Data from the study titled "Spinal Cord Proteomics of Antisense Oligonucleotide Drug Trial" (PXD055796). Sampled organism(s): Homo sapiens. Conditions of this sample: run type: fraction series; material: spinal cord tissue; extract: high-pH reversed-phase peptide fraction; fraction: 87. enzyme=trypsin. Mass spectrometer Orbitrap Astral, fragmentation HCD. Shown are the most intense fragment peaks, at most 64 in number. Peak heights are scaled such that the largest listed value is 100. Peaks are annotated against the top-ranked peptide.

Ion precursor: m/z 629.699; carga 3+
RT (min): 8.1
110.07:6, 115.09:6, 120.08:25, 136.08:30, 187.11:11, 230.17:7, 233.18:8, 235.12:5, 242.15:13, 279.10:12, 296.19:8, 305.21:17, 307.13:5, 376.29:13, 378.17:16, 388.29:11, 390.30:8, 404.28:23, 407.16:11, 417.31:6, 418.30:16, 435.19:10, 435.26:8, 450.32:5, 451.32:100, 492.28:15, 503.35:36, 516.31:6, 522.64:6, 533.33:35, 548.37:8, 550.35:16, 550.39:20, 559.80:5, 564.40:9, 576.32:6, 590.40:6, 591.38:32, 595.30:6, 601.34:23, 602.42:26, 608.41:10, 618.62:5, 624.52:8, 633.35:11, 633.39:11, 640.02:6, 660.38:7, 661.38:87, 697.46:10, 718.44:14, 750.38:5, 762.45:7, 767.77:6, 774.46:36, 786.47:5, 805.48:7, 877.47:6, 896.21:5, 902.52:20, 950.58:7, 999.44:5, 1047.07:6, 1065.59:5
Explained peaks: y1 +K[+304.2071] = 451.32, y2 +R[+0.9840] = 608.41, b1 +[+304.2071]-L = 418.30, b2 +D = 533.33, b3 +Q = 661.38, b4 +L = 774.46, b5 +Q = 902.52, b6 +Y = 1065.59, y2-NH3 = 591.38, y2-NH3 2+ = 296.19, y4-NH3 = 805.48, a1 = 390.30, a3 = 633.39, internal QL = 242.15, internal YD = 279.10, internal YDV = 378.17, internal QYD = 407.16, Y immonium = 136.08, whole tag = 305.21
Top candidate: [+304.2071]-LDQLQYDVR[+0.9840]K[+304.2071], 90%
Formula: C72[13C]14H141N17[15N]4O25 | Theoretical neutral mass: 1886.0759 Da | Protein's organism: Homo sapiens | Order not fixed by the main ion series: D7-V8